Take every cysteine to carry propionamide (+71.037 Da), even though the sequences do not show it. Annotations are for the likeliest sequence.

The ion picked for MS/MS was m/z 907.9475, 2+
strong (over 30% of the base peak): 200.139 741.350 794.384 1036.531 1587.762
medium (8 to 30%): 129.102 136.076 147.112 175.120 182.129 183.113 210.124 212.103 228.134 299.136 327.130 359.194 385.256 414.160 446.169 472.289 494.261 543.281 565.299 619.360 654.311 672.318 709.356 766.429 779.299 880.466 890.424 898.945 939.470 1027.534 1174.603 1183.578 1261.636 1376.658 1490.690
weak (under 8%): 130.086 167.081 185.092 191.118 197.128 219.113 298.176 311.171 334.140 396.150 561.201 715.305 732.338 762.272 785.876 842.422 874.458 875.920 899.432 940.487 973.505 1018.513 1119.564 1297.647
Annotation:
175.12  y1
385.26  y3
472.29  y4
619.36  y5
766.43  y6
880.47  y7
1027.53  y8
1174.60  y9
1261.64  y10
1376.66  y11
1490.69  y12
1587.76  y13
794.38  y13²⁺
228.13  b2
785.88  y13-NH3²⁺
210.12  b2-H2O
200.14  a2
898.95  precursor-H2O²⁺
899.43  precursor-NH3²⁺
298.18  internal SPL
311.17  internal VPN
327.13  internal PND
414.16  internal PNDS
Hits:
1. QVPNDSFFNFFSPLR (prob. 99%)
Precursor error: +0.9 ppm
Share of listed intensity explained: 40%
Cleavages seen: 12 of 14
Order not shown by the fragments: Q1-V2, P13-L14

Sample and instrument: The material is from Bos taurus. Recorded for this sample: strain: German Holstein; material: kidney cortex and medulla; medium: total mixed ration, 15% crude protein. Protein cleavage by trypsin. Measurements were performed with Q Exactive HF as the instrument.